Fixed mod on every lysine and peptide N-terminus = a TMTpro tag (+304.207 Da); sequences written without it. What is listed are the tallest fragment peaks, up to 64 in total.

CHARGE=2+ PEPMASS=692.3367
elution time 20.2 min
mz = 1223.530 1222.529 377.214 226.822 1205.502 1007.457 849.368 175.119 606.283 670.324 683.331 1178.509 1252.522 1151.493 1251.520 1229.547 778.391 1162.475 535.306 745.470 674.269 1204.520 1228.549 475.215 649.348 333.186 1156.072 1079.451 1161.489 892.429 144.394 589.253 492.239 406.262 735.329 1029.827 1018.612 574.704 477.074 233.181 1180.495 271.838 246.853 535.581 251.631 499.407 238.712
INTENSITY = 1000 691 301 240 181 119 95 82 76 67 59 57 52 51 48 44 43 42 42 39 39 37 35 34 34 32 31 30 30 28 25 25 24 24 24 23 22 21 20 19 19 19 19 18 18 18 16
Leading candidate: TENENDTTR (prob. 99%)
Modifications: only the fixed ones
Formula: C48[13C]7H91N15[15N]2O24
Calculated monoisotopic mass: 1382.6598 Da
Mass error: -0.7 ppm
Share of listed intensity explained: 25%
Cleavages seen: 7 of 8
Taxon: Bdellovibrio bacteriovorus
Explained peaks: 175.12 (y1) | 377.21 (y3) | 406.26 (b1) | 475.22 (y4-NH3) | 492.24 (y4) | 535.31 (b2) | 589.25 (y5-NH3) | 606.28 (y5) | 649.35 (b3) | 683.33 (precursor-H2O(2+)) | 735.33 (y6) | 778.39 (b4) | 849.37 (y7) | 892.43 (b5) | 1007.46 (b6)

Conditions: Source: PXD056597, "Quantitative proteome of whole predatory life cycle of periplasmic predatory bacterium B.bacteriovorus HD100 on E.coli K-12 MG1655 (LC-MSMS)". Organism of origin: Bdellovibrio bacteriovorus HD100. Experimental condition: strain: HD100 and K-12 MG1655; material: cell pellet; genotype: wild type; medium: Ca/HEPES buffer. Proteolysis was carried out with trypsin. Which instrument? Orbitrap Fusion Lumos.